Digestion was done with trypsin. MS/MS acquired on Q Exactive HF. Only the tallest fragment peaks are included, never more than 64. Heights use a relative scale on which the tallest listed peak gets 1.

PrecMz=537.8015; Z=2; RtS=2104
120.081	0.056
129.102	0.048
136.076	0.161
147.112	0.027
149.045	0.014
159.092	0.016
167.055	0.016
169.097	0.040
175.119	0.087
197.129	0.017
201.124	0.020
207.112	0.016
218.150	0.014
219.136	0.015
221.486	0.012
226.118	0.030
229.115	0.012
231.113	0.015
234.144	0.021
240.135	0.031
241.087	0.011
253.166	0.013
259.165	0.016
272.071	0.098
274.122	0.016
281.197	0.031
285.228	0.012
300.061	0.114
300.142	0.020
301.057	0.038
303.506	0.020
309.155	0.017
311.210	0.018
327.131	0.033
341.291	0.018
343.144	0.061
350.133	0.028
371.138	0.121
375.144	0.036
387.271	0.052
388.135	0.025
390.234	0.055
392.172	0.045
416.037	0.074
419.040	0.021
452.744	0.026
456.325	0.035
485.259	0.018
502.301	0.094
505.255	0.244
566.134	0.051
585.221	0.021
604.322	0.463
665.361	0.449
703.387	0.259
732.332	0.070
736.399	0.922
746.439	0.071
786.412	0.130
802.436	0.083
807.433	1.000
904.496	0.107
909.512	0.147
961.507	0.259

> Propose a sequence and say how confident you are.
LGPAAYDVLR - high, 99%

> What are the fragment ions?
{"Y immonium": 136.076, "int. PA": 169.097, "y1": 175.119, "int. GPA": 226.118, "int. PAA": 240.135, "int. AYD": 350.133, "y3": 387.271, "y8^2": 452.744, "y4": 502.301, "y5": 665.361, "y6": 736.399, "y7": 807.433, "y8": 904.496, "y9": 961.507}

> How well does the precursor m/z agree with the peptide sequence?
The calculated m/z is 537.8007, so the error is +1.4 ppm.